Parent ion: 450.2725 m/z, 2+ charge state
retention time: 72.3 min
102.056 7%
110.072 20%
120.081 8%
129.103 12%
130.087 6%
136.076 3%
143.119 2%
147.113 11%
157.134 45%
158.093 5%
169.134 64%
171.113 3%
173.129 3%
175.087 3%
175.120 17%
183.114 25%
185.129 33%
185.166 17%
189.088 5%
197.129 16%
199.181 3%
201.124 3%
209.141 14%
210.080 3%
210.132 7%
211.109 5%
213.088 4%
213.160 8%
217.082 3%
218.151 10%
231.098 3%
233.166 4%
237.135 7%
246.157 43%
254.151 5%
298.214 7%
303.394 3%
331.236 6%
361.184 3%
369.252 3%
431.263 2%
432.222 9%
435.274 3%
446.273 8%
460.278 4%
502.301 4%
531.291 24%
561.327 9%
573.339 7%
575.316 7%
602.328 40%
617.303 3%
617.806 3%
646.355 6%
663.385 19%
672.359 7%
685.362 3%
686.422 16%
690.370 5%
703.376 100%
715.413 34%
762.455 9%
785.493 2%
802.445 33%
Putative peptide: AIIAVADAR (prob. 99%)
Formula: C39H70N12O12; Calculated monoisotopic mass: 898.5236 Da; Explained intensity: 33%; Bond coverage: 7 of 8; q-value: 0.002; Protein: SD03319p (Stoml2, Q8T3K9); Protein positions: 254-262; Species: Drosophila melanogaster; Cleavage: one end was not made by the enzyme; Residues whose order the peaks leave open: A1-I2
Assigned peaks:
102.056 7% = ?
110.072 20% = ?
120.081 8% = ?
129.103 12% = ?
130.087 6% = ?
136.076 3% = ?
143.119 2% = ?
147.113 11% = ?
157.134 45% = a2
158.093 5% = y1-17
169.134 64% = ?
171.113 3% = ?
173.129 3% = ?
175.087 3% = ?
175.120 17% = y1
183.114 25% = ?
185.129 33% = b2
185.166 17% = ?
189.088 5% = ?
197.129 16% = ?
199.181 3% = ?
201.124 3% = ?
209.141 14% = ?
210.080 3% = ?
210.132 7% = ?
211.109 5% = ?
213.088 4% = ?
213.160 8% = ?
217.082 3% = ?
218.151 10% = ?
231.098 3% = ?
233.166 4% = ?
237.135 7% = ?
246.157 43% = y2
254.151 5% = ?
298.214 7% = b3
303.394 3% = ?
331.236 6% = ?
361.184 3% = y3
369.252 3% = b4
431.263 2% = ?
432.222 9% = y4
435.274 3% = ?
446.273 8% = ?
460.278 4% = ?
502.301 4% = ?
531.291 24% = y5
561.327 9% = ?
573.339 7% = ?
575.316 7% = ?
602.328 40% = y6
617.303 3% = ?
617.806 3% = ?
646.355 6% = ?
663.385 19% = ?
672.359 7% = ?
685.362 3% = ?
686.422 16% = ?
690.370 5% = ?
703.376 100% = ?
715.413 34% = y7
762.455 9% = ?
785.493 2% = ?
802.445 33% = ?

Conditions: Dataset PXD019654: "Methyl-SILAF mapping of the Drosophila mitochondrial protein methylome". The sample was prepared from Drosophila melanogaster. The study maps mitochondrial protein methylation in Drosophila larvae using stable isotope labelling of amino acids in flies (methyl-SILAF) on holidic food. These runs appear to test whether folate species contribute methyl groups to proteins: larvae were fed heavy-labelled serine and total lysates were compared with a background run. Digestion enzyme: trypsin. Peptides were fragmented with HCD.